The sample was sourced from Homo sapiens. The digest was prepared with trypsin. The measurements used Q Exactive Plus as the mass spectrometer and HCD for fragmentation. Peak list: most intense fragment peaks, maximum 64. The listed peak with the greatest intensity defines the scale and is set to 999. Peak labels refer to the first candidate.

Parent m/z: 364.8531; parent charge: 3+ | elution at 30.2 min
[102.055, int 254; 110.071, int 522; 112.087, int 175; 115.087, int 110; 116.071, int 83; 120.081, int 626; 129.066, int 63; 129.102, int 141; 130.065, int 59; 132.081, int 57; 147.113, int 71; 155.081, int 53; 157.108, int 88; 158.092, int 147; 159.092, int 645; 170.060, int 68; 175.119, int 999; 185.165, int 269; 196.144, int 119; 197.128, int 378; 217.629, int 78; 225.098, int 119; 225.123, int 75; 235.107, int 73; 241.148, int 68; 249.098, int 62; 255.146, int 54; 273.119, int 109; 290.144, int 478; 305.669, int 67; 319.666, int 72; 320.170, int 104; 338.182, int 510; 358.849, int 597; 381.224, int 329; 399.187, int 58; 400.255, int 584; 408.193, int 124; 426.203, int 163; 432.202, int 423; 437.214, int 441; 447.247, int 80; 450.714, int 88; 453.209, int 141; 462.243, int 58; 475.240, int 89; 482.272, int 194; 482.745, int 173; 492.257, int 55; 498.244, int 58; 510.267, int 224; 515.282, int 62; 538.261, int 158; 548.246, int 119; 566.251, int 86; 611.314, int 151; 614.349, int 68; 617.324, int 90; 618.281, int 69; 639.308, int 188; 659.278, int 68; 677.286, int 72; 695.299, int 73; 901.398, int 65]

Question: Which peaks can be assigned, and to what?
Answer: immonium E (102.06) | immonium R-NH3 (112.09) | immonium F (120.08) | y1-H2O (157.11) | y1-NH3 (158.09) | y1 (175.12) | b2-NH3 (225.12) | b4-H2O^2+ (255.15) | y2-NH3 (273.12) | y2 (290.14) | b5-H2O^2+ (319.67) | precursor-H2O^3+ (358.85) | b3-NH3 (381.22) | y6^2+ (426.20) | y3 (437.21) | b7-H2O^2+ (450.71) | y7^2+ (482.75) | b4-NH3 (510.27) | y4-H2O (548.25) | y4 (566.25) | b5-NH3 (639.31) | y5-H2O (677.29) | y5 (695.30) | b7-NH3 (901.40)

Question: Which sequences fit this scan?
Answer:
#1 QLREEFDR, almost certain
Probably mixed in: HSIHWPC[+57.0215]R, charge 3, m/z 364.84; its peaks: b2 (225.10) | b3 (338.18) | y3 (432.20) | b4 (475.24) | y4 (618.28)